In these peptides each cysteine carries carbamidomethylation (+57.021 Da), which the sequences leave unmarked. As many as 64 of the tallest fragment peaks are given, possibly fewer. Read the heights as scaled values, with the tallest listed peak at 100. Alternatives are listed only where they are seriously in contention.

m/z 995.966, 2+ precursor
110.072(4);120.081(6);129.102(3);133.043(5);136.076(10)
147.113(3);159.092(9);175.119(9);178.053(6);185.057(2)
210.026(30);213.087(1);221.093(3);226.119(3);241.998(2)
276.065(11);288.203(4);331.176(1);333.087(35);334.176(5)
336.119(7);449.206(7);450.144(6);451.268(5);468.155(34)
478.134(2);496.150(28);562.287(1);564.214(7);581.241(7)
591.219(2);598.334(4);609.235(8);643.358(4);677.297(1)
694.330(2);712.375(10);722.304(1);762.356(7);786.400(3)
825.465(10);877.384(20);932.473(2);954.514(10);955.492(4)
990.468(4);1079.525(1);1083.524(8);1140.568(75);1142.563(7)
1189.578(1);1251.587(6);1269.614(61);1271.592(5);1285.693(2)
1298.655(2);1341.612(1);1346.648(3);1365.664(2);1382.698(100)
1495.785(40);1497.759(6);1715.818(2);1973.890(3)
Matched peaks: 175.119 y1 +R, 288.203 y2 +L, 451.268 y3 +Y, 598.334 y4 +F, 712.375 y5 +N, 825.465 y6 +L, 954.514 y7 +E, 1140.568 y9 +GE, 1269.614 y10 +E, 1382.698 y11 +L, 1495.785 y12 +I, 276.065 b2 +CD, 333.087 b3 +G, 496.150 b4 +Y, 609.235 b5 +I, 1365.664 y11-NH3, 591.219 b5-H2O, 133.043 a1, 468.155 a4, 581.241 a5, 221.093 internal-GY, 334.176 internal-GYI, 336.119 internal-DGY, 449.206 internal-DGYI, 120.081 immonium F, 136.076 immonium Y
Leading candidate: CDGYILEGEELNFYLR
Confidence: firm
PTMs: only the fixed ones; Calculated mass: 1989.9142 Da; Cleavages seen: 13 of 15; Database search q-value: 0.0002; Neutral mass: 1989.917 Da; Order not fixed by the main ion series: C1-D2, G8-E9

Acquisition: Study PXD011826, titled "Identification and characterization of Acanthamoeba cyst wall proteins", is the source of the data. The material is from Acanthamoeba castellanii str. Neff. Sample details: strain: Neff; material: purified mature cyst walls. Digested with trypsin.